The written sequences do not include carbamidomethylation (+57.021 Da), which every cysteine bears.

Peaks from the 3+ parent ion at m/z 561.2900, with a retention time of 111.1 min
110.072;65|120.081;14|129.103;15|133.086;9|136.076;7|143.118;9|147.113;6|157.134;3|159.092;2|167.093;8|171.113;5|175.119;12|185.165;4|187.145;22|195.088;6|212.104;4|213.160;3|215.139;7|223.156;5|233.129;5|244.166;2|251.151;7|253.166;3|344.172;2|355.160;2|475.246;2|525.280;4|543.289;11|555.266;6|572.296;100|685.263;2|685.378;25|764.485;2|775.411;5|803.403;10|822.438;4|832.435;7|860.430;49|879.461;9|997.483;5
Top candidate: IREGSPYGHLPNWR, 99%
Theoretical neutral mass: 1680.8485 Da | Precursor mass error: -0.2 ppm | Intensity explained: 77% | Cleavages seen: 7 of 13 | Organism: Homo sapiens | Precursor neutral mass: 1680.848 Da
Marked peaks:
110.072;65 imm H|120.081;14 ?|129.103;15 ?|133.086;9 ?|136.076;7 imm Y|143.118;9 ?|147.113;6 ?|157.134;3 ?|159.092;2 imm W|167.093;8 int. GH-CO|171.113;5 ?|175.119;12 y_1|185.165;4 ?|187.145;22 ?|195.088;6 int. GH|212.104;4 int. PN|213.160;3 ?|215.139;7 ?|223.156;5 int. HL-CO|233.129;5 ?|244.166;2 ?|251.151;7 int. HL|253.166;3 b_2-NH3|344.172;2 y_2-NH3|355.160;2 ?|475.246;2 y_3|525.280;4 b_5-H2O|543.289;11 b_5|555.266;6 y_4-NH3|572.296;100 y_4|685.263;2 ?|685.378;25 y_5|764.485;2 ?|775.411;5 a_7|803.403;10 b_7|822.438;4 y_6|832.435;7 a_8|860.430;49 b_8|879.461;9 y_7|997.483;5 b_9

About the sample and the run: Material from Homo sapiens was analysed. Sample conditions: strain: HEK293T; material: cells; method: Q Exactive, data-dependent MS/MS. Peptides were generated by digestion with trypsin. Fragmentation used: HCD.